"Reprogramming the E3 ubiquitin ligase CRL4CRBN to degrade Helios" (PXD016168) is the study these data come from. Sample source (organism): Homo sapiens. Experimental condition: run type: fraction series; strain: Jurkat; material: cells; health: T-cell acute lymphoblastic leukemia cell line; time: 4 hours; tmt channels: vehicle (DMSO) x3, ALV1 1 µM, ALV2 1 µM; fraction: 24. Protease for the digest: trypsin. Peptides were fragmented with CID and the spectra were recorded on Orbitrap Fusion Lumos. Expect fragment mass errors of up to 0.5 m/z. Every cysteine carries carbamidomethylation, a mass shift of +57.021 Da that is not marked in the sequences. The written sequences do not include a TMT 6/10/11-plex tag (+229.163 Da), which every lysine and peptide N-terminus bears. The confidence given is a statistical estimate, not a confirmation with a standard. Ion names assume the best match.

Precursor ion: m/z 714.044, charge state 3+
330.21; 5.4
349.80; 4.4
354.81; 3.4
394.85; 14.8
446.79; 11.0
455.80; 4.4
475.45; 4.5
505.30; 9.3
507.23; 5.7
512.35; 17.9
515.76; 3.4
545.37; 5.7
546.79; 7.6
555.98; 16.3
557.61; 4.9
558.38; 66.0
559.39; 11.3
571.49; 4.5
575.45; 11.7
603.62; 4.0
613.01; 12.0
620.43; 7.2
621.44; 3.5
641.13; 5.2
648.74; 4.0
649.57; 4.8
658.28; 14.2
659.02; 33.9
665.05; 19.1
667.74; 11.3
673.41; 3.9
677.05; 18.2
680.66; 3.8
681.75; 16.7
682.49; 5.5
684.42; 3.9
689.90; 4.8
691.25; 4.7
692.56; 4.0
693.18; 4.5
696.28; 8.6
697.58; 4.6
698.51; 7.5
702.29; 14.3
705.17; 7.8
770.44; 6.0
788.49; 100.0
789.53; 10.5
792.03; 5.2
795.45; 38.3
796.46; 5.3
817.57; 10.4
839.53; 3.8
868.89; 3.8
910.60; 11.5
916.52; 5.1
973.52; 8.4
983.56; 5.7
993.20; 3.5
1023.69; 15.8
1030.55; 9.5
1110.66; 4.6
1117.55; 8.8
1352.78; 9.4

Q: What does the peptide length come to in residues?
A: Number of residues: 19.

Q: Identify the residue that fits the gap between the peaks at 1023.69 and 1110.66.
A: They sit 86.97 apart, and that matches serine (S) (residue mass 87.03).

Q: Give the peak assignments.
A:
y7 2+: 394.85
y4: 505.30
b8 2+: 512.35
y10 2+: 515.76
b9 2+: 555.98
b3: 558.38
b10-H2O 2+: 575.45
b11 2+: 613.01
y5: 620.43
y5 iso1: 621.44
y6-H2O: 673.41
b12 2+: 677.05
y6: 691.25
y7-H2O: 770.44
y7: 788.49
y7 iso1: 789.53
y16 2+: 792.03
b6: 839.53
b7: 910.60
y8: 916.52
y9: 973.52
b18 2+: 983.56
b8: 1023.69
y10: 1030.55
b9: 1110.66
y11: 1117.55
b12: 1352.78

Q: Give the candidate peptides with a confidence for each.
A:
1. SLQPPSALSGGQPADTQTR, probability 99%

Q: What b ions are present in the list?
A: b3, b6, b7, b8, b9, b11, b12 and b18.

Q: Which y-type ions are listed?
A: y4, y5, y6, y7, y8, y9, y10, y11 and y16.